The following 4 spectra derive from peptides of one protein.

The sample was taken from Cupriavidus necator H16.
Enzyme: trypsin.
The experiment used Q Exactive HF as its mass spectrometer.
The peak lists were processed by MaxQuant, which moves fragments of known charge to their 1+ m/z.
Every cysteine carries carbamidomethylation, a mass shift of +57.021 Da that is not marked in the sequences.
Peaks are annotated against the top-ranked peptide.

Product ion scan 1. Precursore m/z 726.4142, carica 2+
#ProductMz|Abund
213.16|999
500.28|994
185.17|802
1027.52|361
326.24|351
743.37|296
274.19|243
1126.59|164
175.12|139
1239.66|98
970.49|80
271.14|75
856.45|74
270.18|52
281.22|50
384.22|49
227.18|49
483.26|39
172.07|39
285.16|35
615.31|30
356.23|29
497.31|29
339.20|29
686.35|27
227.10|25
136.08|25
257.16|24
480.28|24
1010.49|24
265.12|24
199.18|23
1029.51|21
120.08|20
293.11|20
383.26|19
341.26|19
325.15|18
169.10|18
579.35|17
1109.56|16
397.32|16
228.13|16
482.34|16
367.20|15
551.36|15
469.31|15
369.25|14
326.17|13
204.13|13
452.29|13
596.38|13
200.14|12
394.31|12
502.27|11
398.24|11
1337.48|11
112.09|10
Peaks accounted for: Imm-R-NH3 (112.09) | internal-GN (172.07) | y1 (175.12) | a2 (185.17) | internal-IL-CO (199.18) | internal-NL-CO (200.14) | b2 (213.16) | internal-PE (227.10) | internal-IL (227.18) | internal-NL (228.13) | y2-NH3 (257.16) | internal-LVG (270.18) | internal-VGN (271.14) | y2 (274.19) | internal-GNL (285.16) | internal-PEV (326.17) | b3 (326.24) | internal-ILVG (383.26) | internal-LVGN (384.22) | b5 (482.34) | y4-NH3 (483.26) | y4 (500.28) | b6-NH3 (579.35) | b6 (596.38) | y5 (615.31) | y6 (686.35) | y7 (743.37) | y8 (856.45) | y9 (970.49) | y10-NH3 (1010.49) | y10 (1027.52) | y11-NH3 (1109.56) | y11 (1126.59) | y12 (1239.66)
Sequence: VILVGNLGADPEVR
Estimated confidence: 0.99
Alternative assignments: n/a

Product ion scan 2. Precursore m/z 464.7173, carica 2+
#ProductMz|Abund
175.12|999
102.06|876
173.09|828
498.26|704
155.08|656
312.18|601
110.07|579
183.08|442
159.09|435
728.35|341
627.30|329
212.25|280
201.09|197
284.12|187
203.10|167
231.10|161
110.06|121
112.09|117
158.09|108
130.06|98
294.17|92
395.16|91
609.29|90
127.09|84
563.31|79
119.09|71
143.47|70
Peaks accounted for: a1 (102.06) | Imm-H (110.07) | Imm-R-NH3 (112.09) | y1-NH3 (158.09) | Imm-W (159.09) | a2 (173.09) | y1 (175.12) | b2-H2O (183.08) | b2 (201.09) | internal-TE-CO (203.10) | internal-TE (231.10) | b3-H2O (284.12) | y2 (312.18) | y3 (498.26) | y4-H2O (609.29) | y4 (627.30) | y5 (728.35)
Sequence: EATEWHR
Estimated confidence: 0.99
Alternative assignments: n/a

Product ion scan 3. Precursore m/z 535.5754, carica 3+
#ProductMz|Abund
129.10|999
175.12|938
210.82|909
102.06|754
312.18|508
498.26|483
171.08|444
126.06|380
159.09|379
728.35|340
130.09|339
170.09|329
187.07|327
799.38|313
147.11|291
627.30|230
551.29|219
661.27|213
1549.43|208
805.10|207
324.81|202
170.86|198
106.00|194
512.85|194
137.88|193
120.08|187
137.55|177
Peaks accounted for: Imm-E (102.06) | Imm-W (159.09) | y1 (175.12) | y2 (312.18) | y3 (498.26) | y4 (627.30) | y5 (728.35) | y6 (799.38)
Sequence: QSGEM[+15.9949]KEATEWHR
Estimated confidence: 0.99
Alternative assignments: n/a

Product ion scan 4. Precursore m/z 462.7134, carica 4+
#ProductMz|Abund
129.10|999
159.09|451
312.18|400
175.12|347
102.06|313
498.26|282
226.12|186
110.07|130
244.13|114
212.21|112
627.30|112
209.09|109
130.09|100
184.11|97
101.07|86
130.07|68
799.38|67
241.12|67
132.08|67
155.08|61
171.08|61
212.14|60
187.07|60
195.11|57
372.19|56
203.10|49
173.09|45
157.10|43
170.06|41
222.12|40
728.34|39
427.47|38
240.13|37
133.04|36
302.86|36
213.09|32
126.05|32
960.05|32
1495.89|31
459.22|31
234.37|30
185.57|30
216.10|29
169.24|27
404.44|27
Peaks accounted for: Imm-Q (101.07) | Imm-E (102.06) | Imm-H (110.07) | internal-AT-H2O (155.08) | Imm-W (159.09) | internal-AT (173.09) | y1 (175.12) | internal-GE (187.07) | internal-QS (216.10) | b2-H2O (226.12) | y3-NH3++ (241.12) | b2 (244.13) | y2 (312.18) | b3 (372.19) | b4 (459.22) | y3 (498.26) | y4 (627.30) | y5 (728.34) | y6 (799.38)
Sequence: DKQSGEM[+15.9949]KEATEWHR
Estimated confidence: 0.98
Alternative assignments: n/a

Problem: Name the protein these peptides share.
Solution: Single-stranded DNA-binding protein (ssb, P59927).

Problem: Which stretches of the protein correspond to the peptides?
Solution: VILVGNLGADPEVR (7-20), DKQSGEMKEATEWHR (41-55), QSGEMKEATEWHR (43-55), EATEWHR (49-55).

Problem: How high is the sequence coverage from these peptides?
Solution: They account for 29 of the protein's 188 residues (15%).